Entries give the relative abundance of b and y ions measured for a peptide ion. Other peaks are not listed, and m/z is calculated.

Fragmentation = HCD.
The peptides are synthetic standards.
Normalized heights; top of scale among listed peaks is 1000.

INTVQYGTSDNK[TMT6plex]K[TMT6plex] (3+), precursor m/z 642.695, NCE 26
[228.134]=140 b2; [329.182]=190 b3
[376.276]=40 y1; [424.292]=50 y3²⁺
[428.250]=40 b4; [481.805]=30 y4²⁺
[525.321]=90 y5²⁺; [556.309]=40 b5
[575.845]=90 y6²⁺; [604.356]=560 y7²⁺
[685.888]=670 y8²⁺; [749.917]=1000 y9²⁺
[799.451]=270 y10²⁺; [849.975]=330 y11²⁺
[906.996]=70 y12²⁺

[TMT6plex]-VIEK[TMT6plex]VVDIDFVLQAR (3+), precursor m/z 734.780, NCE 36
[175.119]=90 y1; [329.239]=50 b1
[442.323]=20 b2; [464.815]=50 b4²⁺
[487.299]=20 y4; [514.349]=50 b5²⁺
[563.884]=50 b6²⁺; [571.365]=30 b3
[586.367]=10 y5; [621.397]=180 b7²⁺
[677.939]=20 b8²⁺; [733.436]=110 y6
[735.453]=1000 b9²⁺; [808.987]=80 b10²⁺
[816.488]=30 y12²⁺; [848.462]=30 y7
[858.521]=70 b11²⁺; [881.009]=30 y13²⁺
[915.063]=20 b12²⁺; [937.551]=70 y14²⁺
[961.547]=100 y8; [1014.611]=20 b14²⁺
[1076.573]=50 y9; [1175.642]=40 y10
[1274.710]=20 y11

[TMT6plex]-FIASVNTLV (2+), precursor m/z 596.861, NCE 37
[118.086]=30 y1; [231.170]=200 y2
[377.239]=150 b1; [490.323]=230 b2
[561.360]=400 b3; [648.392]=1000 b4
[747.460]=760 b5; [861.503]=650 b6
[962.551]=230 b7

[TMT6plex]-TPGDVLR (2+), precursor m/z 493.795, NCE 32
[175.119]=650 y1; [288.203]=50 y2
[328.690]=20 y6²⁺; [331.218]=480 b1
[387.271]=880 y3; [428.271]=10 b2
[559.320]=20 y5; [600.319]=1000 b4
[656.373]=540 y6; [699.387]=450 b5
[812.472]=270 b6

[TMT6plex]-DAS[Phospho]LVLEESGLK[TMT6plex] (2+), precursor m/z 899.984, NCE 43
[345.197]=1000 b1; [376.276]=740 y1
[416.234]=310 b2; [489.360]=150 y2
[546.381]=180 y3; [552.329]=30 y8²⁺
[633.413]=260 y4; [762.456]=90 y5
[891.498]=70 y6; [1004.583]=110 y7
[1103.651]=50 y8

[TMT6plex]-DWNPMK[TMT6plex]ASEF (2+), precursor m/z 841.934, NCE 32
[345.197]=710 b1; [519.778]=30 y7²⁺
[531.276]=290 b2; [615.839]=670 b6²⁺
[645.319]=770 b3; [651.357]=550 b7²⁺
[694.873]=470 b8²⁺; [742.372]=50 b4
[759.395]=1000 b9²⁺; [810.456]=170 y5
[873.413]=120 b5; [941.496]=50 y6
[1038.549]=550 y7; [1152.592]=160 y8
[1338.671]=140 y9

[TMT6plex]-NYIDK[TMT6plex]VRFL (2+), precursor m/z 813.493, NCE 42
[279.170]=50 y2; [344.213]=1000 b1
[435.271]=220 y3; [446.303]=290 y5²⁺
[507.276]=650 b2; [534.340]=130 y4
[546.826]=80 b5²⁺; [596.361]=80 b6²⁺
[620.361]=280 b3; [735.387]=810 b4
[891.598]=750 y5; [1006.625]=230 y6
[1119.709]=150 y7; [1282.772]=150 y8

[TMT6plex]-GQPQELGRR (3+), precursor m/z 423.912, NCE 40
[175.119]=1000 y1; [194.624]=50 y3²⁺
[251.166]=120 y4²⁺; [287.192]=390 b1
[388.242]=90 y3; [415.250]=940 b2
[428.243]=110 y7²⁺; [501.326]=40 y4
[512.303]=50 b3; [630.368]=40 y5
[640.362]=70 b4; [769.404]=60 b5
[855.480]=30 y7

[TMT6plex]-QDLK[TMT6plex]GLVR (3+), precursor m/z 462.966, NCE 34
[175.119]=750 y1; [457.821]=1000 y6²⁺
[473.256]=750 b2; [500.813]=500 b5²⁺
[557.355]=750 b6²⁺; [606.889]=500 b7²⁺

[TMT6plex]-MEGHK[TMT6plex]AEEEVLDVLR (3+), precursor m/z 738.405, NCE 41
[175.119]=1000 y1; [288.203]=110 y2
[361.211]=200 b1; [387.271]=990 y3
[490.253]=290 b2; [502.298]=110 y4
[521.299]=200 b5²⁺; [547.275]=230 b3
[556.818]=90 b6²⁺; [615.382]=90 y5
[621.339]=180 b7²⁺; [684.334]=180 b4
[685.861]=240 b8²⁺; [714.451]=180 y6
[750.382]=550 b9²⁺; [765.440]=40 y11²⁺
[799.916]=160 b10²⁺; [833.970]=40 y12²⁺
[843.493]=130 y7; [856.458]=80 b11²⁺
[913.972]=370 b12²⁺; [927.002]=40 y14²⁺
[972.536]=180 y8; [1020.048]=60 b14²⁺
[1101.579]=100 y9; [1172.616]=210 y10

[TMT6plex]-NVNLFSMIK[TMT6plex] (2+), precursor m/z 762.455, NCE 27
[344.213]=580 b1; [376.276]=1000 y1
[443.282]=780 b2; [489.360]=290 y2
[557.324]=600 b3; [620.400]=250 y3
[670.409]=650 b4; [707.432]=640 y4
[817.477]=500 b5; [854.501]=590 y5
[904.509]=130 b6; [967.585]=220 y6
[1035.549]=200 b7; [1081.628]=430 y7
[1148.634]=330 b8; [1180.696]=190 y8